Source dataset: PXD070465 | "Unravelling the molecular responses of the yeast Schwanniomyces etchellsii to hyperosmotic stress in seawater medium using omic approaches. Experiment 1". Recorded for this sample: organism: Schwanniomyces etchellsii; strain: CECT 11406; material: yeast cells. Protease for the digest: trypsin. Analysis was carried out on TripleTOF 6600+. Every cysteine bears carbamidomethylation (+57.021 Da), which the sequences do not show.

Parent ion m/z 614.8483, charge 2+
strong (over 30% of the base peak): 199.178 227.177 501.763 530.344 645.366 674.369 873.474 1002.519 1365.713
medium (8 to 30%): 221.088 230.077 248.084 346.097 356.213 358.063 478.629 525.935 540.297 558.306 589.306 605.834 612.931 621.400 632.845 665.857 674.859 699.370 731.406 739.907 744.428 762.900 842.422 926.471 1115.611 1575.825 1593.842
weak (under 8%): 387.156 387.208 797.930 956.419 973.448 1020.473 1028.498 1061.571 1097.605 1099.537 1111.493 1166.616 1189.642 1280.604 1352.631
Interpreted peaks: 530.344 is y4; 645.366 is y5 +D; 744.428 is y6 +V; 873.474 is y7 +E; 1002.519 is y8 +E; 501.763 is y8++; 1115.611 is y9 +L; 558.306 is y9++; 227.177 is b2 +LL; 356.213 is b3 +E; 926.471 is b8; 1097.605 is y9-H2O; 199.178 is a2; 605.834 is precursor-H2O++; 230.077 is internal-DN
Top hit: LLEEVDNLRK
Probability correct: 0.99
Modifications: none | Formula: C53H93N15O18 | Calculated monoisotopic mass: 1227.6823 Da | Bonds covered: 7 of 9 | Observed mass: 1227.682 Da